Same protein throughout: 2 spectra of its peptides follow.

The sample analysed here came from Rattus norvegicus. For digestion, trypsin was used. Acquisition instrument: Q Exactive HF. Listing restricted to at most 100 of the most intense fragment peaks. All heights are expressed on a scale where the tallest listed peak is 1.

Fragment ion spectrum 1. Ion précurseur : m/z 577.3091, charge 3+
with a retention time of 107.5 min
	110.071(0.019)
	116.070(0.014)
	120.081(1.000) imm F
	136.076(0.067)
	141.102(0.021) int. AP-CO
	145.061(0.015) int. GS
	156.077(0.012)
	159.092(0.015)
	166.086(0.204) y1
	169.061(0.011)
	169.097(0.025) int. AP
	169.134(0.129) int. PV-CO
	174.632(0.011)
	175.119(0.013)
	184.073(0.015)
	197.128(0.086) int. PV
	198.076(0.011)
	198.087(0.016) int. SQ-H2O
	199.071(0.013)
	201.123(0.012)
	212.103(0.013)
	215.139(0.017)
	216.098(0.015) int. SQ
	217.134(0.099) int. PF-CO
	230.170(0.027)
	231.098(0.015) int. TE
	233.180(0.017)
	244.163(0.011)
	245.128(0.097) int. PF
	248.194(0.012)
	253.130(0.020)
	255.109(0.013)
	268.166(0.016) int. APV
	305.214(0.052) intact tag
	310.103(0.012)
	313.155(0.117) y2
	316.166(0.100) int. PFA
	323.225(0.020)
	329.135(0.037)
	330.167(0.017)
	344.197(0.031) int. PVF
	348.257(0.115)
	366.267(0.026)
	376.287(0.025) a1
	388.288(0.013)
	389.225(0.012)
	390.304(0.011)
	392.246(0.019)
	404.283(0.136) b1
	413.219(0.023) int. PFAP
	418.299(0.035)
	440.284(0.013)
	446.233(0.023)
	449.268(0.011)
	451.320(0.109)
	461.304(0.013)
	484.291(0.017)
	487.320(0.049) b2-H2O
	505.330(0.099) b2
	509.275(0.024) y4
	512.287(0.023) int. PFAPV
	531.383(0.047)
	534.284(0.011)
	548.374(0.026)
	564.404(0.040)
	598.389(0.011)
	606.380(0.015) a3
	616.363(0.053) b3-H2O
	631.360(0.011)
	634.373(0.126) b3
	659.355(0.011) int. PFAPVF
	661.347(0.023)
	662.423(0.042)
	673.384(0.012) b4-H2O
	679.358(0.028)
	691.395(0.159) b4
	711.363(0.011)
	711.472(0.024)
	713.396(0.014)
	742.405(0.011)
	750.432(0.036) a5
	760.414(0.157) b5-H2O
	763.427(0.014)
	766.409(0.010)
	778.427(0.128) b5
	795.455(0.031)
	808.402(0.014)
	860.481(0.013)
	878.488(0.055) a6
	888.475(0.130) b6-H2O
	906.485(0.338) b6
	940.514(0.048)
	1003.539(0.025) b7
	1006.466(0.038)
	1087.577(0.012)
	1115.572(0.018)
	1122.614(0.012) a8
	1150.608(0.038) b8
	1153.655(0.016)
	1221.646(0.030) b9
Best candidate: (+304.21)-VTEGSQPFAPVFF, high

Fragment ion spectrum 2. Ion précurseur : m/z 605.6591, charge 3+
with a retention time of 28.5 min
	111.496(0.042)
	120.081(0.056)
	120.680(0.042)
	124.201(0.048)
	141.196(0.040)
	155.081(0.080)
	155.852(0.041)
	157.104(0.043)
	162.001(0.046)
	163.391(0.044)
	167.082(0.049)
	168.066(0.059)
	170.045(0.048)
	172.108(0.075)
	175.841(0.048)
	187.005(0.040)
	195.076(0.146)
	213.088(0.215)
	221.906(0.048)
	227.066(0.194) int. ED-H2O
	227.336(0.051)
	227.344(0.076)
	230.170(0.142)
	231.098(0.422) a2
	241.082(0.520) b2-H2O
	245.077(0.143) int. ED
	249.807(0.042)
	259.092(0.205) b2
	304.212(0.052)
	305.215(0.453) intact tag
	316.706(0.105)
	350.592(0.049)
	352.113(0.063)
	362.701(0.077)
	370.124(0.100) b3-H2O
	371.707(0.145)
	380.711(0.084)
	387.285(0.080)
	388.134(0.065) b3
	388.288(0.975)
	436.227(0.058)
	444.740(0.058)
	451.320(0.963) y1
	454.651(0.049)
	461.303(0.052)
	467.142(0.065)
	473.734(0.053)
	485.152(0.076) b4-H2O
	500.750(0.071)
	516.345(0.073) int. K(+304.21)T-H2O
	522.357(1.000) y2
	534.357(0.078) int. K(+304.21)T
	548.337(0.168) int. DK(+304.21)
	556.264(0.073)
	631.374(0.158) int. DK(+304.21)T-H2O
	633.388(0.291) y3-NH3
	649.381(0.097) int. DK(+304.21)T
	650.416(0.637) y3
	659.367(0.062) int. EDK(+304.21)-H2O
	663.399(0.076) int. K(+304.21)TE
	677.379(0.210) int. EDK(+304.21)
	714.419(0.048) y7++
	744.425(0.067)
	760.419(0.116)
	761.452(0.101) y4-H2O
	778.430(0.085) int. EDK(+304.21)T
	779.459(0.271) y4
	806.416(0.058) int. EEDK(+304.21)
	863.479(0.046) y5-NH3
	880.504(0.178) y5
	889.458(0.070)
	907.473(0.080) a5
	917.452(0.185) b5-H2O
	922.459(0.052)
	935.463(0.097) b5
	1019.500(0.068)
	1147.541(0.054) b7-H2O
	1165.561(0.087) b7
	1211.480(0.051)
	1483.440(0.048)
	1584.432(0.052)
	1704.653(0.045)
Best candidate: EEEDK(+304.21)TEQAK(+304.21), high

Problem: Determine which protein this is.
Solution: Microtubule-associated protein 2 (Map2, P15146).